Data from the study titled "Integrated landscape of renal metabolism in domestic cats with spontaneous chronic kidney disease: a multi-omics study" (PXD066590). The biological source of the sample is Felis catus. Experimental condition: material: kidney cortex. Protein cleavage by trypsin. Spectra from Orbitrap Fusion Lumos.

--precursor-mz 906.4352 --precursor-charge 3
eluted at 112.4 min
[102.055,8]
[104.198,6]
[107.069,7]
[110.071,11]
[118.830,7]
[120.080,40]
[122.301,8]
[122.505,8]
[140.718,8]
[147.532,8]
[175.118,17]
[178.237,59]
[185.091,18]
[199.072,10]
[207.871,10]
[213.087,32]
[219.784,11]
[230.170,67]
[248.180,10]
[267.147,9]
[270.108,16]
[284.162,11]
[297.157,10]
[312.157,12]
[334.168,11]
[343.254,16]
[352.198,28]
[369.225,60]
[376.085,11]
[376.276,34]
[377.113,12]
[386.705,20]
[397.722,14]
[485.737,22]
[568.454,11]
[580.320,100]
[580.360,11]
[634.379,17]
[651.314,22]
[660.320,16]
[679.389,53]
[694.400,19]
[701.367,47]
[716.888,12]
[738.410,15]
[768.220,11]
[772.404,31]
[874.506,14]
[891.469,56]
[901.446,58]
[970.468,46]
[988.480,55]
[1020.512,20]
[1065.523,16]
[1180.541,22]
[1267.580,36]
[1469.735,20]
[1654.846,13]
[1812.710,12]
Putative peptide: (tmt)-GTPSEAESFTTLSC(cam)EPDVPNPPR
Reliability: 0.99
Also possible: none found
Formula: C113[13C]4H182N29[15N]O42S; Calculated mass: 2716.2853 Da; Mass error: -0.6 ppm; Share of listed intensity explained: 60%; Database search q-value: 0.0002; Protein match: Fibronectin type-III domain-containing protein (FNDC3A, A0ABI7Z4H6); Organism: Felis catus; Neutral mass: 2716.284 Da
Marked peaks: 102.055 = immonium E, 120.080 = immonium F, 175.118 = y1, 185.091 = int PS, 213.087 = int PD, 230.170 = tag ion, 312.157 = int PDV, 352.198 = y3-NH3, 369.225 = y3, 377.113 = int SC(cam)E, 580.320 = y5, 679.389 = y6, 701.367 = b5, 772.404 = b6, 891.469 = y8, 901.446 = b7, 970.468 = b8-H2O, 988.480 = b8, 1020.512 = y9, 1180.541 = y10, 1267.580 = y11